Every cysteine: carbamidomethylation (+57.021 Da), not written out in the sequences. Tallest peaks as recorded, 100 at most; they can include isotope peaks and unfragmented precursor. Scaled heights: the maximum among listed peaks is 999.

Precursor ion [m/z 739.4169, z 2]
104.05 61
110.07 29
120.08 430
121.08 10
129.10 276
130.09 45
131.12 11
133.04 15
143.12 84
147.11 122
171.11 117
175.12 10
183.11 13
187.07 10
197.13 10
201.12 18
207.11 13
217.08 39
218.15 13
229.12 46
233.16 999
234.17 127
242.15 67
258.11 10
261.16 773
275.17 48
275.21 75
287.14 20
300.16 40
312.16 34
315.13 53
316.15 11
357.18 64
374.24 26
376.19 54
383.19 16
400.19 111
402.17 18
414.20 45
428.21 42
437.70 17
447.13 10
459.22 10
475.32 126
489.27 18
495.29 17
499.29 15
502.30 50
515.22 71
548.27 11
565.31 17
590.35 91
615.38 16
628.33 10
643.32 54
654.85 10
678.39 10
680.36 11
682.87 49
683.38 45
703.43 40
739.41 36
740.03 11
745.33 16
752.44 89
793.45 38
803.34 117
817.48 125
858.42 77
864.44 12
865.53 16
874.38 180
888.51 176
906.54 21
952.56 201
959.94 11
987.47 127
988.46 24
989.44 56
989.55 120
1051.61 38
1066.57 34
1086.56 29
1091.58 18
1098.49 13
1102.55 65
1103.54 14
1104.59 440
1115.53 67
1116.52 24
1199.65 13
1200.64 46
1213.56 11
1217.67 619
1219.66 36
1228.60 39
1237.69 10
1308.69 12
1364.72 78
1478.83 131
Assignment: IFLDTANLDSIKK, probability 99%
Precursor mass error: +0.3 ppm | Explained intensity: 65% | Backbone bonds with an ion: 11 of 12 | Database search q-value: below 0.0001 | Stretches of unproven order: S10-I11
Matched peaks:
233.16: a2
261.16: b2
1217.67: y11
1104.59: y10
120.08: imm(F)
129.10: y1-18
888.51: y8
234.17: a2+i
475.32: y4
817.48: y7
147.11: y1
989.55: y9
590.35: y5
1364.72: y12
275.21: y2
376.19: int. FLD
682.87: y12^2
1200.64: y11-17
229.12: int. LD
130.09: y1-17
414.20: int. ANLD
683.38: y12^2+i
703.43: y6
217.08: int. DT
374.24: b3
287.14: int. TAN
489.27: b4
201.12: int. SI
495.29: y9^2
183.11: int. SI-18
1199.65: y11-18
316.15: int. LDS
121.08: imm(F)+i

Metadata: Material from Nitrososphaera viennensis EN76 was analysed. Sample details: strain: EN76; material: cells; treatment: copper limitation (TETA chelator); time: 13 days; extract: TRIzol protein extract. Digestion was done with trypsin. Run on Q Exactive Plus. Fragment peaks have been charge-reduced to 1+ wherever their charge could be determined.